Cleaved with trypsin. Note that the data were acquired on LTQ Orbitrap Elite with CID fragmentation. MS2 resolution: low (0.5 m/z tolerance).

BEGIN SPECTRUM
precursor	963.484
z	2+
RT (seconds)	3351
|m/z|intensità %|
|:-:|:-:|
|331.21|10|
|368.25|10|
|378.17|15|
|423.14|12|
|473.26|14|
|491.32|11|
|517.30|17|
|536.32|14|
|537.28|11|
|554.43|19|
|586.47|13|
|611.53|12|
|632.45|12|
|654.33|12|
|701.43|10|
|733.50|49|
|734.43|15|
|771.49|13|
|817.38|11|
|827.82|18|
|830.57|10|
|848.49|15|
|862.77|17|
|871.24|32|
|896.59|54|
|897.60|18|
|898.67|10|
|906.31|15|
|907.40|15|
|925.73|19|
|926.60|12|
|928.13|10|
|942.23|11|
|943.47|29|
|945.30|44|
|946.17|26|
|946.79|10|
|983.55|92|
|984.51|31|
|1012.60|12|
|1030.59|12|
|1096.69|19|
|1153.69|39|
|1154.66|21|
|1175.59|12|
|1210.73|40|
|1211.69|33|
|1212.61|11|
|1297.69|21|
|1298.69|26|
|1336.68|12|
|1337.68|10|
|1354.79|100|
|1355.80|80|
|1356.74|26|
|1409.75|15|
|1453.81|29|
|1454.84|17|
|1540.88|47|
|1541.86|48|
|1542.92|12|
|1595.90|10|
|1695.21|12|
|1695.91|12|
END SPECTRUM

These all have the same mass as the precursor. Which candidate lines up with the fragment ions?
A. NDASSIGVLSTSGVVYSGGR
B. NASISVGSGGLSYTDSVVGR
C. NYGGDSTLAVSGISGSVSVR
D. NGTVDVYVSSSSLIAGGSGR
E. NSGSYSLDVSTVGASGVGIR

Option B.

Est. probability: 99%
Annotated peaks: 331.21: y3; 517.30: y5; 632.45: y6; 733.50: y7; 896.59: y8; 983.55: y9; 1096.69: y10; 1153.69: y11; 1210.73: y12; 1297.69: y13; 1354.79: y14; 1453.81: y15; 1540.88: y16; 827.82: y17++; 871.24: y18++; 473.26: b5; 830.57: b10; 943.47: b11; 1030.59: b12; 1409.75: b15; 1595.90: b17; 368.25: b4-H2O; 554.43: b6-H2O; 611.53: b7-H2O; 1012.60: b12-H2O; 1175.59: b13-H2O; 734.43: y7 isotope; 897.60: y8 isotope; 984.51: y9 isotope; 1154.66: y11 isotope; 1211.69: y12 isotope; 1355.80: y14 isotope; 1454.84: y15 isotope; 1541.86: y16 isotope